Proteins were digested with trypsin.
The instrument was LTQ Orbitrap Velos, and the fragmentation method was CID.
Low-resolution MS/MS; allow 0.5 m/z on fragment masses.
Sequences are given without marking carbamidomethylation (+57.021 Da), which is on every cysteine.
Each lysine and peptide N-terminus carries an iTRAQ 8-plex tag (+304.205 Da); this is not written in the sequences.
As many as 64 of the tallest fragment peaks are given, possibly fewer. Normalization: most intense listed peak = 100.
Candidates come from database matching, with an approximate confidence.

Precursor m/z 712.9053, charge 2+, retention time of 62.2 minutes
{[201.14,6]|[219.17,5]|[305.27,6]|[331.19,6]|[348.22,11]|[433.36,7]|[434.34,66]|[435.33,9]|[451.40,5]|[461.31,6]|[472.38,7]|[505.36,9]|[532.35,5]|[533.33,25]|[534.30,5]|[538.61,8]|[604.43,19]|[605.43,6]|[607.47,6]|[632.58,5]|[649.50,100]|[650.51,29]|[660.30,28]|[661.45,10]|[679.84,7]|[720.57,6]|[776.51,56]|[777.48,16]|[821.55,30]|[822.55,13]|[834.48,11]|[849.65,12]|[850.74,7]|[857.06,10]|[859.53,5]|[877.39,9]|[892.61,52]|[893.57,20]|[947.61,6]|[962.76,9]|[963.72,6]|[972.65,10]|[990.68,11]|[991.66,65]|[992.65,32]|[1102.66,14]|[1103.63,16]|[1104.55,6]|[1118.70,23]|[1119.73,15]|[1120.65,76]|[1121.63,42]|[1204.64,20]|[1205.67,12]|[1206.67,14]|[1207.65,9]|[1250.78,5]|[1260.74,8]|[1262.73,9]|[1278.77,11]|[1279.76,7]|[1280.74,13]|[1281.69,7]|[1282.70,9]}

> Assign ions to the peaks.
m/z 305.27: y2-NH3
m/z 434.34: b1
m/z 435.33: y3
m/z 505.36: a2
m/z 533.33: b2
m/z 534.30: b2 13C
m/z 604.43: b3
m/z 605.43: b3 13C
m/z 632.58: y5-NH3
m/z 649.50: y5
m/z 650.51: y5 13C
m/z 661.45: b4
m/z 776.51: b5
m/z 777.48: b5 13C
m/z 821.55: y7
m/z 822.55: y7 13C
m/z 859.53: b6-H2O
m/z 892.61: y8
m/z 893.57: y8 13C
m/z 972.65: b7-H2O
m/z 990.68: b7
m/z 991.66: y9
m/z 992.65: y9 13C
m/z 1103.63: b8
m/z 1104.55: b8 13C
m/z 1250.78: b9

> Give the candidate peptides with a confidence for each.
1) EVAGDTIIFR: 99%

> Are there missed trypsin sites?
Missed sites: 0.

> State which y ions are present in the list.
y3, y5, y7, y8 and y9.